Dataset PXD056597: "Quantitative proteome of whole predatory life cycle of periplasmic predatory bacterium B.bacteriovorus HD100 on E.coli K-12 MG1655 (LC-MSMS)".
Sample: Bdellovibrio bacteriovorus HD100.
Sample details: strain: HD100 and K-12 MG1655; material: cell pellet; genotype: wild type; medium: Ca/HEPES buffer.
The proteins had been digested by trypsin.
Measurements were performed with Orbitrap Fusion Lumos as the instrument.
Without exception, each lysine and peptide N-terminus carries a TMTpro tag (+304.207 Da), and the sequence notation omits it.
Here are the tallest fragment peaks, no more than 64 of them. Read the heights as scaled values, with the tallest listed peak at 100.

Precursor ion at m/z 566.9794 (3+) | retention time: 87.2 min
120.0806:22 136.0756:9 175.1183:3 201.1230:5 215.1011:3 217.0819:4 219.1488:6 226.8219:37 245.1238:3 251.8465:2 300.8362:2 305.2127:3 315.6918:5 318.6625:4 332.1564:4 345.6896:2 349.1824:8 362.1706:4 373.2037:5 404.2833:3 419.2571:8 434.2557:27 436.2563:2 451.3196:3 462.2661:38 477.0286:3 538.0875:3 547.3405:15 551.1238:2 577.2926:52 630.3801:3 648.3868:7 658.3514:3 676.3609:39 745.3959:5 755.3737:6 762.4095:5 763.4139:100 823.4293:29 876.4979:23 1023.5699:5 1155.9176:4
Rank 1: EITDIFVDISSR, confident, 99%
Chemical formula: C69[13C]7H124N16[15N]2O25; Monoisotopic mass: 1697.9161 Da; Backbone bonds with an ion: 10 of 11; Stretches of unproven order: none
Explained peaks: 175.1183 -> y1 +R | 349.1824 -> y3 +SS | 462.2661 -> y4 +I | 577.2926 -> y5 +D | 676.3609 -> y6 +V | 823.4293 -> y7 +F | 434.2557 -> b1 +E | 547.3405 -> b2 +I | 648.3868 -> b3 +T | 763.4139 -> b4 +D | 876.4979 -> b5 +I | 1023.5699 -> b6 +F | 245.1238 -> y2-NH3 | 332.1564 -> y3-NH3 | 658.3514 -> y6-H2O | 630.3801 -> b3-H2O | 201.1230 -> int. IS | 215.1011 -> int. VD | 217.0819 -> int. TD | 362.1706 -> int. FVD | 120.0806 -> imm(F) | 305.2127 -> whole tag